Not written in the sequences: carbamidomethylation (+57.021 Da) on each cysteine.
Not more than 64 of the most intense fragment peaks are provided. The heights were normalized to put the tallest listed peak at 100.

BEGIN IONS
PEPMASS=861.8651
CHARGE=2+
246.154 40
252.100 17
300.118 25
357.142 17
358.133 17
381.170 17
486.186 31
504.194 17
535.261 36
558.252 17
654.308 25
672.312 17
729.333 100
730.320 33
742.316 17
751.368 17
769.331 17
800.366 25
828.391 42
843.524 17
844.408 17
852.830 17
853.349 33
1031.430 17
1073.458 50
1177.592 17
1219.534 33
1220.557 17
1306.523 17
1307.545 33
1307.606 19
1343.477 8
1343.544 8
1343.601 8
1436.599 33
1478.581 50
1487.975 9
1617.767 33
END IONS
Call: DATESFEDVGHSSDAR [90%]
Mods: none; Elemental formula: C69H103N21O31; Mass error: +1.6 ppm; Matched intensity: 35%; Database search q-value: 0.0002; Measured neutral mass: 1721.716 Da
Explained peaks:
y2 246.154
y6 672.312
y7 729.333
y8 828.391
y11 1219.534
b5 504.194
y6-H2O 654.308
b5-H2O 486.186
prec-NH3++ 853.349

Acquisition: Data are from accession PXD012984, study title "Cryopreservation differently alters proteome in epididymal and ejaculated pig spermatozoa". The sample was taken from Sus scrofa domesticus. Recorded for this sample: material: spermatozoa. The peptides come from proteins digested with trypsin. Data acquired on TripleTOF 5600.